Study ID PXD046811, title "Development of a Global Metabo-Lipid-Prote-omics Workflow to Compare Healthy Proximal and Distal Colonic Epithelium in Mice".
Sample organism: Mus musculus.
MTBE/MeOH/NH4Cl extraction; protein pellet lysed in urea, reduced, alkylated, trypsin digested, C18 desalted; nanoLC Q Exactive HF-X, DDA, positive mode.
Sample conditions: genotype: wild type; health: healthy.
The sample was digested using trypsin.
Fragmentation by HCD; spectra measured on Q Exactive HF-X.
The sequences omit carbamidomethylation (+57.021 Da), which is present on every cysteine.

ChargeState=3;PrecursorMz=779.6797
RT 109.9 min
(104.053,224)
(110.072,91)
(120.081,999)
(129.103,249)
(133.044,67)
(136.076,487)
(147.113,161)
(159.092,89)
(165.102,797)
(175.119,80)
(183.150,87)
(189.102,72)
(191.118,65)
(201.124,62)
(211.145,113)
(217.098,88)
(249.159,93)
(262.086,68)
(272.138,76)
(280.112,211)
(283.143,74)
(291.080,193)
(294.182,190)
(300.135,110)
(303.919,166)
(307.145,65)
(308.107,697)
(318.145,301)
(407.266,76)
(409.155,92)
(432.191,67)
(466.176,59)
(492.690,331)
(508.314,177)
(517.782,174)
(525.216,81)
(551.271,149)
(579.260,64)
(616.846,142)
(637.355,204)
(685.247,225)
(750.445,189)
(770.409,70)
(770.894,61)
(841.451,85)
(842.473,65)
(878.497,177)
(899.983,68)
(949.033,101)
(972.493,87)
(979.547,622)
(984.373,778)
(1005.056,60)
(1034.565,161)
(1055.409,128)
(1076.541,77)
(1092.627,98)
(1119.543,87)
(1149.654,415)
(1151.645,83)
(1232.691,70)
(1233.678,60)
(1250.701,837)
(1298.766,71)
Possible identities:
#1 EEKPLLMMFYAPW[Oxidation]CSMCK (prob. 55%)
#2 EEKPLLMMFYAPWCSM[Oxidation]CK (prob. 35%)
#3 EEKPLLMMFYAP[Oxidation]WCSMCK (prob. 5%)
Too few site-determining ions to place the modification firmly.
Source protein: Protein disulfide-isomerase A5 (Pdia5, Q921X9)
Location: 167-184
Taxon: Mus musculus
Observed mass: 2336.017 Da
Assignments, taking the likeliest candidate:
(104.053,224) [imm M]
(110.072,91) [?]
(120.081,999) [imm F]
(129.103,249) [y1-H2O]
(133.044,67) [imm C(cam)]
(136.076,487) [imm Y]
(147.113,161) [y1]
(159.092,89) [imm W]
(165.102,797) [?]
(175.119,80) [?]
(183.150,87) [?]
(189.102,72) [?]
(191.118,65) [?]
(201.124,62) [?]
(211.145,113) [?]
(217.098,88) [?]
(249.159,93) [?]
(262.086,68) [?]
(272.138,76) [?]
(280.112,211) [?]
(283.143,74) [?]
(291.080,193) [?]
(294.182,190) [?]
(300.135,110) [?]
(303.919,166) [?]
(307.145,65) [y2]
(308.107,697) [?]
(318.145,301) [?]
(407.266,76) [?]
(409.155,92) [?]
(432.191,67) [?]
(466.176,59) [?]
(492.690,331) [y7++]
(508.314,177) [?]
(517.782,174) [?]
(525.216,81) [y4]
(551.271,149) [b9-H2O++]
(579.260,64) [?]
(616.846,142) [?]
(637.355,204) [?]
(685.247,225) [y5]
(750.445,189) [?]
(770.409,70) [?]
(770.894,61) [?]
(841.451,85) [b7]
(842.473,65) [?]
(878.497,177) [?]
(899.983,68) [?]
(949.033,101) [?]
(972.493,87) [b8]
(979.547,622) [?]
(984.373,778) [y7]
(1005.056,60) [?]
(1034.565,161) [?]
(1055.409,128) [y8]
(1076.541,77) [?]
(1092.627,98) [?]
(1119.543,87) [?]
(1149.654,415) [?]
(1151.645,83) [?]
(1232.691,70) [?]
(1233.678,60) [?]
(1250.701,837) [?]
(1298.766,71) [?]
Likely also present: FCTGLTQIETLFK/2 at m/z 779.40, with y2 294.18, b2 308.11, y3 407.27, b3 409.16, b4 466.18, y4 508.31, b5 579.26, y5 637.36, y7 878.50, y8 979.55, y9 1092.63, y10 1149.65, y11 1250.70